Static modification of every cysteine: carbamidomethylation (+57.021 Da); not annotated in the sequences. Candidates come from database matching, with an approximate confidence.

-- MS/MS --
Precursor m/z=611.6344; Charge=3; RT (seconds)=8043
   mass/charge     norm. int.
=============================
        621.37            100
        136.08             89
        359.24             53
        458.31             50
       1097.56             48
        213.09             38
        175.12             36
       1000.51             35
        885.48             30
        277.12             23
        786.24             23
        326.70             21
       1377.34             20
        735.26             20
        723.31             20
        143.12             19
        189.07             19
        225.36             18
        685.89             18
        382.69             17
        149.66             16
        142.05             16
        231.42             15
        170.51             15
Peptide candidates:
1. GMEFLSAPDTYYVALR [secure, 99%]
Precursor mass error: -0.1 ppm
Intensity explained: 69%
Backbone bonds with an ion: 8 of 15
Neutral mass: 1831.881 Da
Fragment matches: immonium Y = 136.08, y1 = 175.12, b2 = 189.07, int. PD = 213.09, int. EF = 277.12, y3 = 359.24, y4 = 458.31, y5 = 621.37, y7 = 885.48, y8 = 1000.51, y9 = 1097.56

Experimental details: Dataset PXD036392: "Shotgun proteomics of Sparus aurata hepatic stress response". The sample is from Sparus aurata. Sample conditions: material: liver; trial: net handling; time: 45 days. Digestion was done with trypsin. The spectra were recorded on Q Exactive.